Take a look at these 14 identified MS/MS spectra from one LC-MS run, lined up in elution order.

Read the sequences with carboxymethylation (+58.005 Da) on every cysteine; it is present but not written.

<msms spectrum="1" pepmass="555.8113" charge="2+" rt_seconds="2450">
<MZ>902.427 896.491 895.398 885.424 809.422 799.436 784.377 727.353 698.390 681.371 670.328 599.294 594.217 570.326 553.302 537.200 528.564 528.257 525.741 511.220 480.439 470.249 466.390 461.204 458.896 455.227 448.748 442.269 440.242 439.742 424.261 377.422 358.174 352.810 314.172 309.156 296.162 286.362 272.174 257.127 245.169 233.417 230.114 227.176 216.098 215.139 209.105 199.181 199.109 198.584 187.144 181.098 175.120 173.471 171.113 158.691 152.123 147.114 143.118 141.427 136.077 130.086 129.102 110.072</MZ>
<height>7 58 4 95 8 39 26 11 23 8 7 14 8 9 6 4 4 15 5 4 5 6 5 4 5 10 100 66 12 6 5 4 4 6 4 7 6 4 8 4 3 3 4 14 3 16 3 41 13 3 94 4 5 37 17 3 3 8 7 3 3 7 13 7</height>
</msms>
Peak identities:
147.11 → y1
442.27 → y4
570.33 → y5
698.39 → y6
799.44 → y7
896.49 → y8
448.75 → y8++
215.14 → b2
129.10 → y1-H2O
130.09 → y1-NH3
424.26 → y4-H2O
553.30 → y5-NH3
439.74 → y8-H2O++
187.14 → a2
171.11 → int(PT-CO)
181.10 → int(PT-H2O)
199.11 → int(PT)
230.11 → int(TQ)
257.13 → int(QQ)
296.16 → int(PPT)
358.17 → int(TQQ)
455.23 → int(PTQQ)
ID: TIPTQQPPTK (prob. 0.99)
Precursor mass error: -0.0 ppm | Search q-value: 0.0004 | Organism: Homo sapiens | Precursor neutral mass: 1109.608 Da

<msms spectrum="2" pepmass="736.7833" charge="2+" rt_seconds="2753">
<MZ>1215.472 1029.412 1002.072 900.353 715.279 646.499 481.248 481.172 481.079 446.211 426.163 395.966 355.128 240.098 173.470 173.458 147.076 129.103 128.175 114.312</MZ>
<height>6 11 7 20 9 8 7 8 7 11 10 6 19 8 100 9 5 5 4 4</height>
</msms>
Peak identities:
715.28 → y5
900.35 → y7
1029.41 → y8
1215.47 → y10
240.10 → b2-H2O
355.13 → b3-H2O
426.16 → b4-H2O
ID: EQDAEGQDYCTR (prob. 0.90)
Precursor mass error: -0.1 ppm | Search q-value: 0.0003 | Precursor neutral mass: 1471.552 Da

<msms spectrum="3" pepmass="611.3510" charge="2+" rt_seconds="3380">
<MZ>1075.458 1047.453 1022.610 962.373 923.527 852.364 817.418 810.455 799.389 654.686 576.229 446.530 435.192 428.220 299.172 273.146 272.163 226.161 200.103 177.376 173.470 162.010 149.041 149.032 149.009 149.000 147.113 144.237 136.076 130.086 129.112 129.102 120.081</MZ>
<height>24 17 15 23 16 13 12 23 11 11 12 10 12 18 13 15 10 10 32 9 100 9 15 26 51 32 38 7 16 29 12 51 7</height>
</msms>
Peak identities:
147.11 → y1
810.46 → y7
923.53 → y8
1022.61 → y9
200.10 → b2
299.17 → b3
129.10 → y1-H2O
130.09 → y1-NH3
817.42 → b8-NH3
ID: AQVLGHVEQLK (prob. 0.90)
Precursor mass error: -0.2 ppm | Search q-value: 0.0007 | Organism: Homo sapiens | Precursor neutral mass: 1220.687 Da

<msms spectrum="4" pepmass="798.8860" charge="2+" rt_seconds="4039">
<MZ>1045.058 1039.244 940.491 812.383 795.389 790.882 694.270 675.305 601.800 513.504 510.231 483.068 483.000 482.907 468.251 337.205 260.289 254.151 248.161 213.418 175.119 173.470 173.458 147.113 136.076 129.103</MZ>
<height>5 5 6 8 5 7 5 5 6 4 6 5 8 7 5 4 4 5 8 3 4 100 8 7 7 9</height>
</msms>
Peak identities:
147.11 → y1
248.16 → y2
468.25 → y4
812.38 → y7
940.49 → y8
510.23 → b5
675.31 → b12++
129.10 → y1-H2O
254.15 → a3
136.08 → imm Y
ID: (pyro)-QAVNNFKNETGYTK (prob. 0.90)
Precursor mass error: -0.3 ppm | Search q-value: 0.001 | Organism: Homo sapiens | Precursor neutral mass: 1595.757 Da

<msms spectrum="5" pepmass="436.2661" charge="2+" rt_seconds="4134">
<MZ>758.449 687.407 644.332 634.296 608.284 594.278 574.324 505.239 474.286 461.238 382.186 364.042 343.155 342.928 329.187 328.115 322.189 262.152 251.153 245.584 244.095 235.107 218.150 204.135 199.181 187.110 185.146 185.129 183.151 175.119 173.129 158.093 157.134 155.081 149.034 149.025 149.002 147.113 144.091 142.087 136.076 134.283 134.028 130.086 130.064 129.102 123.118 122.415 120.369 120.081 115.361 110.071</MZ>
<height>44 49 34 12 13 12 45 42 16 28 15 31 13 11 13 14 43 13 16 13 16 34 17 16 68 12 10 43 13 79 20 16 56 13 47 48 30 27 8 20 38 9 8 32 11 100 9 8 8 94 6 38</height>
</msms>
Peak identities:
147.11 → y1
218.15 → y2
461.24 → y4
574.32 → y5
687.41 → y6
758.45 → y7
185.13 → b2
129.10 → y1-H2O
130.09 → y1-NH3
329.19 → y3-H2O
157.13 → a2
ID: LALLNEAK (prob. 0.95)
Precursor mass error: +0.2 ppm | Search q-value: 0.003 | Organism: Homo sapiens | Precursor neutral mass: 870.518 Da

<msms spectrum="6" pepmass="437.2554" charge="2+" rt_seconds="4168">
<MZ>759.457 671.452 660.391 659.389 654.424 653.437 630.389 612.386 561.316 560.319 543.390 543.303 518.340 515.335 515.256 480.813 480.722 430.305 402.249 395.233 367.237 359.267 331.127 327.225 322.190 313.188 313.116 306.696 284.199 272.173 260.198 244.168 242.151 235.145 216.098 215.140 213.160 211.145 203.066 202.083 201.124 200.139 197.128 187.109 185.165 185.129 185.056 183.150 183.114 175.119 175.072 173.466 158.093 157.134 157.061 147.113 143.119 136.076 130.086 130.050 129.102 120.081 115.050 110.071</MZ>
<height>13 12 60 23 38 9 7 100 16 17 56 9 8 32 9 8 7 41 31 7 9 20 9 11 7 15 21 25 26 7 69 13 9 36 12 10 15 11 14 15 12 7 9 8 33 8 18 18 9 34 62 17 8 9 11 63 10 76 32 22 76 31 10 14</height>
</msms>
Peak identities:
147.11 → y1
260.20 → y2
359.27 → y3
430.31 → y4
543.39 → y5
671.45 → y6
203.07 → b2
331.13 → b3
515.26 → b5
129.10 → y1-H2O
130.09 → y1-NH3
654.42 → y6-NH3
185.06 → b2-H2O
313.12 → b3-H2O
175.07 → a2
284.20 → int(LAV)
313.19 → int(QLA)
ID: DSQLAVLK (prob. 0.95)
Precursor mass error: -0.6 ppm | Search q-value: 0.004 | Organism: Homo sapiens | Precursor neutral mass: 872.496 Da

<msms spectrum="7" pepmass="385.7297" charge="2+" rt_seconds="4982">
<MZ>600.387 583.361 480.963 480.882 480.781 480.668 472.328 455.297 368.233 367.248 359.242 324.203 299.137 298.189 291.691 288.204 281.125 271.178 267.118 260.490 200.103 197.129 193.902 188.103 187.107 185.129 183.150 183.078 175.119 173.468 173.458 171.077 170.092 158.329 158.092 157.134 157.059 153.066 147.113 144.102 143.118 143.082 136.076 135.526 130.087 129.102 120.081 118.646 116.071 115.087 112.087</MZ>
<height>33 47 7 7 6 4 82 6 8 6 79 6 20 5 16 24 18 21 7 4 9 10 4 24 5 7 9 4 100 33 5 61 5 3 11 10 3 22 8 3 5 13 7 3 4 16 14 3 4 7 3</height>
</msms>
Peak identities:
175.12 → y1
288.20 → y2
359.24 → y3
472.33 → y4
299.14 → b3
158.09 → y1-NH3
271.18 → y2-NH3
455.30 → y4-NH3
281.13 → b3-H2O
157.13 → int(IA-CO)
185.13 → int(IA)
112.09 → imm R-NH3
ID: SNPIALR (prob. 0.90)
Precursor mass error: +0.3 ppm | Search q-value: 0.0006 | Organism: Homo sapiens | Precursor neutral mass: 769.445 Da

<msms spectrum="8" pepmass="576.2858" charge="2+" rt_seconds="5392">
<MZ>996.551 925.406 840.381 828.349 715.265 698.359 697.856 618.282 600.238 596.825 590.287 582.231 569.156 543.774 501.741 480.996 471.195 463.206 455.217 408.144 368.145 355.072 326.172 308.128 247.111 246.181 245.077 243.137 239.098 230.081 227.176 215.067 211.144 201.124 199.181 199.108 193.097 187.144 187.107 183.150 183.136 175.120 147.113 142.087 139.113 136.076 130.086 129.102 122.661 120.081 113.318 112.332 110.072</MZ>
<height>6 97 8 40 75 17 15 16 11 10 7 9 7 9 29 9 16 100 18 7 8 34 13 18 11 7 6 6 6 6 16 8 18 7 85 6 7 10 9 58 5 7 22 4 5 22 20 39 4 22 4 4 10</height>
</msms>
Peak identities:
147.11 → y1
308.13 → y2
471.20 → y3
600.24 → y4
715.27 → y5
828.35 → y6
925.41 → y7
463.21 → y7++
227.18 → b2
129.10 → y1-H2O
130.09 → y1-NH3
582.23 → y4-H2O
199.18 → a2
183.15 → int(IP-CO)
211.14 → int(IP)
245.08 → int(DE)
326.17 → int(PID)
408.14 → int(DEY)
455.22 → int(PIDE)
569.16 → int(DEYC)
618.28 → int(PIDEY)
136.08 → imm Y
ID: LIPIDEYCK (prob. 0.99)
Precursor mass error: -0.8 ppm | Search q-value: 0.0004 | Organism: Homo sapiens | Precursor neutral mass: 1150.557 Da

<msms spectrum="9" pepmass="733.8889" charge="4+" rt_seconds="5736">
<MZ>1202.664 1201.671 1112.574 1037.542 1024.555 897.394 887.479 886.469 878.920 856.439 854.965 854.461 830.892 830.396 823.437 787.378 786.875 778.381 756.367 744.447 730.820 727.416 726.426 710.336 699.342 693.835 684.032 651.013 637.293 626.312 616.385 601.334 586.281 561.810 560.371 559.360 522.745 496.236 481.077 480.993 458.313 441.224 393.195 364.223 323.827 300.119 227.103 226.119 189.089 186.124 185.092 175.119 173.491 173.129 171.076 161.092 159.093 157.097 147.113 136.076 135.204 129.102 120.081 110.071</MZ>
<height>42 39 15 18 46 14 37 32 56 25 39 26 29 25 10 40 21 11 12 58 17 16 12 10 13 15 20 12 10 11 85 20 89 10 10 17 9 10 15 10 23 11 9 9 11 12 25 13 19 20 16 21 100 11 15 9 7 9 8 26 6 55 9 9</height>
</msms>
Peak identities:
175.12 → y1
458.31 → y4
559.36 → y5
616.39 → y6
744.45 → y7
1201.67 → y12
601.33 → y12++
854.46 → y17++
189.09 → b2
886.47 → b8
1112.57 → b10
726.43 → y7-H2O
727.42 → y7-NH3
171.08 → b2-H2O
300.12 → b3-H2O
756.37 → b7-NH3
161.09 → a2
120.08 → imm F
854.97 → y17++ isotope
ID: STENVNKLPELSSFGKPSSSVQGTGLIR (prob. 0.90)
Precursor mass error: -1.3 ppm | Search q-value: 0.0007 | Organism: Homo sapiens | Precursor neutral mass: 2931.526 Da

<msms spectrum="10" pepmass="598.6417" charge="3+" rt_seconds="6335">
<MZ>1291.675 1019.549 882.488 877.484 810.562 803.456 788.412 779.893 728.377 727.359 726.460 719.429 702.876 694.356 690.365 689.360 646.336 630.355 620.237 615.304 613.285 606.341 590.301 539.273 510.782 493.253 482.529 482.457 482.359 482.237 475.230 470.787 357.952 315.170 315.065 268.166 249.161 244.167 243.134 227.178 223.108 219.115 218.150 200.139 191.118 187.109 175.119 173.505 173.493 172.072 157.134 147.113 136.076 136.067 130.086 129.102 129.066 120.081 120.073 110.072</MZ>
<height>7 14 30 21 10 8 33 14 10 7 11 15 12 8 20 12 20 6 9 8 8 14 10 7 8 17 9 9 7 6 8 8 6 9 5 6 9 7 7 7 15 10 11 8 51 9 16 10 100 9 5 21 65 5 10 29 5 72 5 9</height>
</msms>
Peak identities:
175.12 → y1
493.25 → y4
606.34 → y5
719.43 → y6
882.49 → y7
1019.55 → y8
1291.68 → y11
646.34 → y11++
702.88 → y12++
788.41 → y14++
219.12 → b2
694.36 → y12-NH3++
779.89 → y14-NH3++
191.12 → a2
172.07 → int(GN)
227.18 → int(LL)
110.07 → imm H
120.08 → imm F
136.08 → imm Y
ID: AFGNLGNTHYLLGNFR (prob. 0.99)
Precursor mass error: +1.3 ppm | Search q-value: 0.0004 | Organism: Homo sapiens | Precursor neutral mass: 1792.903 Da

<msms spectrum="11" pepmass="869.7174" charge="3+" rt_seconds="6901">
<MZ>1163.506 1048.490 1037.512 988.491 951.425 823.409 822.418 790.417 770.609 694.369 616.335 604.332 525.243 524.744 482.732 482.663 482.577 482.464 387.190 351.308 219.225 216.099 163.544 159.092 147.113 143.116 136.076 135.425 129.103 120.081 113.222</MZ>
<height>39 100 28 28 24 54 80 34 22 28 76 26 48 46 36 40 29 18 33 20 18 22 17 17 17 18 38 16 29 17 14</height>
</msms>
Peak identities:
147.11 → y1
604.33 → y5
790.42 → y6
951.43 → y7
1048.49 → y8
524.74 → y8++
1163.51 → y9
822.42 → b6
1037.51 → b8
129.10 → y1-H2O
387.19 → y3-NH3
216.10 → int(SQ)
120.08 → imm F
136.08 → imm Y
159.09 → imm W
525.24 → y8++ isotope
ID: FREFLESQEDYDPCWSLQEK (prob. 0.90)
Precursor mass error: +1.2 ppm | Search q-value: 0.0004 | Organism: Homo sapiens | Precursor neutral mass: 2606.130 Da

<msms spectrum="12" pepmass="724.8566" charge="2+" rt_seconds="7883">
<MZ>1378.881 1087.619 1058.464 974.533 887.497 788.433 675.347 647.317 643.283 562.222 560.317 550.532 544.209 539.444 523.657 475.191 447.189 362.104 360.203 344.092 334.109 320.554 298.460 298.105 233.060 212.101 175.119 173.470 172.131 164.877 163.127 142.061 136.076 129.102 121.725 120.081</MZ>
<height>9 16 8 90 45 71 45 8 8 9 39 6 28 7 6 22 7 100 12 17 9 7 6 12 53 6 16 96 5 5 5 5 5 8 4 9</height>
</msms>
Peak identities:
175.12 → y1
974.53 → y8
1087.62 → y9
233.06 → b2
362.10 → b3
475.19 → b4
344.09 → b3-H2O
334.11 → a3
ID: CAELEEALQKTR (prob. 0.90)
Precursor mass error: +0.7 ppm | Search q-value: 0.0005 | Organism: Homo sapiens | Precursor neutral mass: 1447.699 Da

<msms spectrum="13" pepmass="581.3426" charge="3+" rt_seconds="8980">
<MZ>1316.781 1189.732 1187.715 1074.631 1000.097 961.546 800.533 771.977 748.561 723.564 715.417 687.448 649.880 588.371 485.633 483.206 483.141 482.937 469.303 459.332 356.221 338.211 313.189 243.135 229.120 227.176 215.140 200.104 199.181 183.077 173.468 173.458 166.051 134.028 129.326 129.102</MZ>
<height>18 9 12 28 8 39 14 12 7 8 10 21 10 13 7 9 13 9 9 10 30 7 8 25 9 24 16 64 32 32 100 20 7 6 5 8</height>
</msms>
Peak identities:
459.33 → y4
588.37 → y5
687.45 → y6
800.53 → y7
961.55 → y8
1074.63 → y9
1187.72 → y10
1316.78 → y11
715.42 → y12++
771.98 → y13++
200.10 → b2
313.19 → b3
129.10 → y1-H2O
649.88 → y11-H2O++
183.08 → b2-NH3
199.18 → int(II-CO)
215.14 → int(IE-CO)
227.18 → int(II)
229.12 → int(VE)
243.14 → int(IE)
338.21 → int(IIE-H2O)
356.22 → int(IIE)
469.30 → int(IIEL)
ID: AQIIELLCIVEALKK (prob. 0.99)
Precursor mass error: +0.0 ppm | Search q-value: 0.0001 | Organism: Homo sapiens | Precursor neutral mass: 1741.006 Da

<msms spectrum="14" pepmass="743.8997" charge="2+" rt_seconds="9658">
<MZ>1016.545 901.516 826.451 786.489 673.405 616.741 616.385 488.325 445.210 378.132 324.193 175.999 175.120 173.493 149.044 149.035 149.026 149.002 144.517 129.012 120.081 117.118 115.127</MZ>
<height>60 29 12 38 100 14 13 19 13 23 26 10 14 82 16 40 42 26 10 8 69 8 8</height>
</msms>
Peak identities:
175.12 → y1
488.33 → y4
616.39 → y5
673.41 → y6
786.49 → y7
901.52 → y8
1016.55 → y9
324.19 → b3
378.13 → int(FDD)
120.08 → imm F
ID: (pyro)-QVLFDDIGQSLIR (prob. 0.99)
Precursor mass error: +1.4 ppm | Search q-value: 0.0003 | Organism: Homo sapiens | Precursor neutral mass: 1485.785 Da

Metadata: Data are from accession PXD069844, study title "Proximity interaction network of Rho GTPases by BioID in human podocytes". The biological material was derived from Homo sapiens. Sample conditions: material: immortalized podocytes, streptavidin pulldown; treatment: BioID bait Cdc42; genotype: wild type. Protein digestion was performed with trypsin. The measurements were made on Orbitrap Fusion.